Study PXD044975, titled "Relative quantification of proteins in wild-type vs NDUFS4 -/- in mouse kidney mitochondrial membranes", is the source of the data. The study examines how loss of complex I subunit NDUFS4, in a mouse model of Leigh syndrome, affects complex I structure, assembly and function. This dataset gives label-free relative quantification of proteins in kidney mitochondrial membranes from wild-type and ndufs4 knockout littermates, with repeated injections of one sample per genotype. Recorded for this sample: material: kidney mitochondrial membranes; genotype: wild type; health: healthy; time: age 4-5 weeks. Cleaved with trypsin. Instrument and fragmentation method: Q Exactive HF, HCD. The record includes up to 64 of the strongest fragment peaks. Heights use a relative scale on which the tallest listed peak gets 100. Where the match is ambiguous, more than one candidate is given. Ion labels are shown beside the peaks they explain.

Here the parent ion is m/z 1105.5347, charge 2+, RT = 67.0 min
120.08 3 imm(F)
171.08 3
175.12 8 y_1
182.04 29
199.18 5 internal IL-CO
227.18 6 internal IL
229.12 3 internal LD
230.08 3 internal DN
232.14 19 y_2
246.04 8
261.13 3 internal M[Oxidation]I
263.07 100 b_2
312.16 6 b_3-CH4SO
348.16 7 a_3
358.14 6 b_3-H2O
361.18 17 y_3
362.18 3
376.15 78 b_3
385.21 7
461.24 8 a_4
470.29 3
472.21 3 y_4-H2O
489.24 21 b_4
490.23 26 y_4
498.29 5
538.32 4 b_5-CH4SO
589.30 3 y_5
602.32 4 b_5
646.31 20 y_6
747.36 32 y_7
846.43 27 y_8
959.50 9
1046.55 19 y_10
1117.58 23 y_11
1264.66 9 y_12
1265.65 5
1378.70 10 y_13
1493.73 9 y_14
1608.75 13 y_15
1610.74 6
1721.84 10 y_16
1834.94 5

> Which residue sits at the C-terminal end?
Arginine [R].

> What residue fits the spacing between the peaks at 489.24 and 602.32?
The interval measures 113.08 and matches leucine or isoleucine (L/I), residue mass 113.08.

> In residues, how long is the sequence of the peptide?
It has 20 residues.

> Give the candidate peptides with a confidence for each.
DM[Oxidation]ILLDDNFASIVTGVEEGR
Confidence in the match: 0.99